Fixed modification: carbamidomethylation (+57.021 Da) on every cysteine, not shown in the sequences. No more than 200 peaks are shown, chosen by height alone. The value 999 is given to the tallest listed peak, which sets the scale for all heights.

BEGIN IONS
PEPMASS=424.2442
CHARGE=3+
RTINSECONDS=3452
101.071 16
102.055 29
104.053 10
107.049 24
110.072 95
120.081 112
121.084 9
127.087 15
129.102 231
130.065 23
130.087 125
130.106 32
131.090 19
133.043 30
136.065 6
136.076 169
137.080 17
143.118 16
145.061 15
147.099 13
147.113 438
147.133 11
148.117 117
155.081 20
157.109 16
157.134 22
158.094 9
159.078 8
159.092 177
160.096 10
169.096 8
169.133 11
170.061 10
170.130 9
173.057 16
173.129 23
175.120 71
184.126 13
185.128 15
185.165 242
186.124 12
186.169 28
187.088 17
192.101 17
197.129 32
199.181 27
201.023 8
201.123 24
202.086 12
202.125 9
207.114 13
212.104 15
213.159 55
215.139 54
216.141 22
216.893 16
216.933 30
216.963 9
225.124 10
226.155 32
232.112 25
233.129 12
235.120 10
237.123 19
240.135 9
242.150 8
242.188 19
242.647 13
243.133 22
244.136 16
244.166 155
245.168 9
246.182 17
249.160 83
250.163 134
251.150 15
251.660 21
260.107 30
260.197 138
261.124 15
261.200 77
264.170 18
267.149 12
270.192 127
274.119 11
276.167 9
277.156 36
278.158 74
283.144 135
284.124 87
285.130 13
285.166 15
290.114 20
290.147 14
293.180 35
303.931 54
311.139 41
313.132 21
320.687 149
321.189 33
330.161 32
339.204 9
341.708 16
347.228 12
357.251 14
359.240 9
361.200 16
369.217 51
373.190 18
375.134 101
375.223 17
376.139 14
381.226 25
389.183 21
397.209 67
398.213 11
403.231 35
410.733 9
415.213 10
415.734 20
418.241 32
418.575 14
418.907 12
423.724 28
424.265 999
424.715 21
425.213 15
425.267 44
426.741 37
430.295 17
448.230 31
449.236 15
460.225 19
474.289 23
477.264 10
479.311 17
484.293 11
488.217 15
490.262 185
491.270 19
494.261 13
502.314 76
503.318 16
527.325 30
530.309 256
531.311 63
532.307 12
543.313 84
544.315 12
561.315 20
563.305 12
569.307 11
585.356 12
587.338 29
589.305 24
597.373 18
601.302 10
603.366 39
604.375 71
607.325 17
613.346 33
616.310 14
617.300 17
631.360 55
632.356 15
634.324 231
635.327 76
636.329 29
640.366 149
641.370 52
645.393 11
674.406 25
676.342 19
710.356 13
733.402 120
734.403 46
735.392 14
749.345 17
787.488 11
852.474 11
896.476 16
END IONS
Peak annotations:
102.055 → Imm-E
127.087 → b2-NH3^2
129.102 → y1-H2O
130.087 → y1-NH3
130.106 → y1-H2O 13C
131.090 → y1-NH3 13C
136.076 → Imm-Y
137.080 → Imm-Y 13C
147.113 → y1
148.117 → y1 13C
175.120 → b3-H2O^2
184.126 → b3^2
226.155 → y2-H2O
244.166 → y2
245.168 → y2 13C
270.192 → b2
284.124 → PGE internal
285.130 → PGE internal 13C
320.687 → y6^2
321.189 → y6^2 13C
357.251 → y3
397.209 → PGEI internal
398.213 → PGEI internal 13C
418.241 → parent-H2O^3
418.575 → parent-H2O^3 13C
418.907 → parent-H2O^3 13C2
494.261 → PGEIP internal
502.314 → a4
503.318 → a4 13C
530.309 → b4
531.311 → b4 13C
543.313 → y5
544.315 → y5 13C
603.366 → a5
613.346 → b5-H2O
631.360 → b5
640.366 → y6
641.370 → y6 13C
Putative peptide: RIPYTPGEIPK 99%
Mods: none
Formula: C59H95N15O16
Theoretical neutral mass: 1269.7081 Da
Mass error: +2.1 ppm
Intensity explained: 35%
Bonds covered: 8 of 10
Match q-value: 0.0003
Protein: UDP-glucose 6-dehydrogenase (Ugdh, O70475)
Protein's organism: Mus musculus
Measured neutral mass: 1269.711 Da

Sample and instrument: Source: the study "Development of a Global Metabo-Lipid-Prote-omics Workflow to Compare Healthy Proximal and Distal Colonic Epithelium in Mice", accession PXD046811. The sample was prepared from Mus musculus. Enzymatic digestion was performed using trypsin. Fragmentation by HCD; spectra measured on Q Exactive HF-X.